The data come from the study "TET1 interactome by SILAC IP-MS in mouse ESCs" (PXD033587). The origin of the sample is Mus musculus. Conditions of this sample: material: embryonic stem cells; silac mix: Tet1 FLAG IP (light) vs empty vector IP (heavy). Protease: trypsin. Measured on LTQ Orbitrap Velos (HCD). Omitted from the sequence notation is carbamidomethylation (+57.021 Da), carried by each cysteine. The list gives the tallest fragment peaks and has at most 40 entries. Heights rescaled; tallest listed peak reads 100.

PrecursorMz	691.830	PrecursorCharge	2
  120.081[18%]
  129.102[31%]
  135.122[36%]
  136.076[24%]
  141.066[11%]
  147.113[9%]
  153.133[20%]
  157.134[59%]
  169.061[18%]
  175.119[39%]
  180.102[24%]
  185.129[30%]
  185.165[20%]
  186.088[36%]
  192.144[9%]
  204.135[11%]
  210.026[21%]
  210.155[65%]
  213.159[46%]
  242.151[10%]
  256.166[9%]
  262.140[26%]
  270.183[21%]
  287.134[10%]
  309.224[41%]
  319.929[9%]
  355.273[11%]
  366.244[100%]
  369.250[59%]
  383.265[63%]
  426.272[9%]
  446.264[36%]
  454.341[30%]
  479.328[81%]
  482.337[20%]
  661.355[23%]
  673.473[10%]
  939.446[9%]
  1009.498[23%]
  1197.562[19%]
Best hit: ANSTSNFSQALDK
Confidence: near certain, 99%
Alternatives: n/a
Modified residues: none
Elemental formula: C57H91N17O23
Explained intensity: 21%
Protein match: Protein cordon-bleu (Cobl, Q5NBX1)
Residues: 1082-1094
Protein's organism: Mus musculus
Residues the ladder does not order: A1-N2, S3-T4, S5-F7, S8-Q9, A10-L11
Peak assignments: b2 = 186.088 | y4 = 446.264 | y1-18 = 129.102 | y2 = 262.140 | y9 = 1009.498 | y6 = 661.355 | y11 = 1197.562 | imm. F = 120.081 | b2-17 = 169.061 | y1 = 147.113